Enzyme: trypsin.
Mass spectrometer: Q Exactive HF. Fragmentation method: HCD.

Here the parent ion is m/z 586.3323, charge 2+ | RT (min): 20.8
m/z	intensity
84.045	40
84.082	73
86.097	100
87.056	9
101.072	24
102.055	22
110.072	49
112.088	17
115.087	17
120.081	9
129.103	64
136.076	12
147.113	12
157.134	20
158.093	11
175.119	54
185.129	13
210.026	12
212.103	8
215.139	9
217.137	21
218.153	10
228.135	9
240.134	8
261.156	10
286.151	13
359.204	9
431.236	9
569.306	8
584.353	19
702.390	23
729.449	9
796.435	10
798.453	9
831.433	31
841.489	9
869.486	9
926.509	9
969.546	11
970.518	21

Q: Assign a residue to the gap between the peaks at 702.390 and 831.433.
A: The step is 129.043; glutamate (E) has residue mass 129.043 and matches it.

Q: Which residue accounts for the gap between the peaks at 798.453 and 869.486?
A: That is a gap of 71.033, so it matches alanine (A) (residue mass 71.037).

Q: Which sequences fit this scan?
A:
1. AIRESALGAGAR (secure)

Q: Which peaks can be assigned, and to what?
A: 84.045 [imm. E-H2O], 86.097 [imm. L/I], 102.055 [imm. E], 112.088 [imm. R-NH3], 157.134 [a2], 158.093 [y1-NH3], 175.119 [y1], 185.129 [b2], 286.151 [y3-NH3], 431.236 [y5], 702.390 [y8], 798.453 [b8], 831.433 [y9], 841.489 [a9], 869.486 [b9], 926.509 [b10]

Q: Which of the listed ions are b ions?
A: b2, b8, b9 and b10.